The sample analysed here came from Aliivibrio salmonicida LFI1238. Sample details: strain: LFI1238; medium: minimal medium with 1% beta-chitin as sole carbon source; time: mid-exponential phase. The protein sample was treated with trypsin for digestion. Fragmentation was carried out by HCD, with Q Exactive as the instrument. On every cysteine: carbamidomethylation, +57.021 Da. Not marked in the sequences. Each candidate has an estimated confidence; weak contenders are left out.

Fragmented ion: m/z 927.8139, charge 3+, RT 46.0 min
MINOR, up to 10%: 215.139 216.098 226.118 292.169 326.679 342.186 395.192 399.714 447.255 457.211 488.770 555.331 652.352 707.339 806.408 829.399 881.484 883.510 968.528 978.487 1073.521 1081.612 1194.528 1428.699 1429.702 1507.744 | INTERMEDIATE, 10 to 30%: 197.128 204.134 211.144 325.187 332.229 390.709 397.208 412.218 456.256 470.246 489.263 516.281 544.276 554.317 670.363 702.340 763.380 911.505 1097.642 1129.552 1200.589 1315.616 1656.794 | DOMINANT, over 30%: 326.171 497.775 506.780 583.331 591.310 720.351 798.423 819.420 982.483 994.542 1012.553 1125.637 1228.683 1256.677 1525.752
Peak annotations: y(2) +GK at 204.13, y(3) +K at 332.23, y(4) +D at 447.26, y(6) +GS at 591.31, y(7) +E at 720.35, y(8) +V at 819.42, y(9) +Y at 982.48, y(10) +F at 1129.55, y(11) +A at 1200.59, y(12) +D at 1315.62, y(13) +L at 1428.70, y(14) +P at 1525.75, y(14)^2 at 763.38, y(15) +M at 1656.79, b(3) +RAN at 342.19, b(4) +Q at 470.25, b(5) +L at 583.33, b(5)^2 at 292.17, b(6) +S at 670.36, b(7) +Q at 798.42, b(7)^2 at 399.71, b(8) +L at 911.51, b(8)^2 at 456.26, b(9) +T at 1012.55, b(9)^2 at 506.78, b(10) +L at 1125.64, b(11) +M at 1256.68, y(5)-H2O at 516.28, y(7)-H2O at 702.34, y(14)-H2O at 1507.74, b(6)-H2O at 652.35, b(6)-H2O^2 at 326.68, b(7)-H2O^2 at 390.71, b(9)-H2O at 994.54, b(9)-H2O^2 at 497.78, b(10)-H2O^2 at 554.32, a(8) at 883.51, a(10) at 1097.64, a(11) at 1228.68, LT-H2O internal at 197.13, PL internal at 211.14, LT internal at 215.14, SQ internal at 216.10, PLD internal at 326.17, PLDA internal at 397.21, MPLD internal at 457.21, PLDAF internal at 544.28, PLDAFY internal at 707.34, y(13) 13C at 1429.70
Proposed peptides:
  RANQLSQLTLMPLDAFYVEGSDKGK: very strong, 99%
Modified residues: none | Formula: C122H197N33O39S | Theoretical neutral mass: 2780.4167 Da | Precursor error: +1.1 ppm | Bond coverage: 20 of 24 | Protein's organism: Aliivibrio salmonicida | Observed mass: 2780.420 Da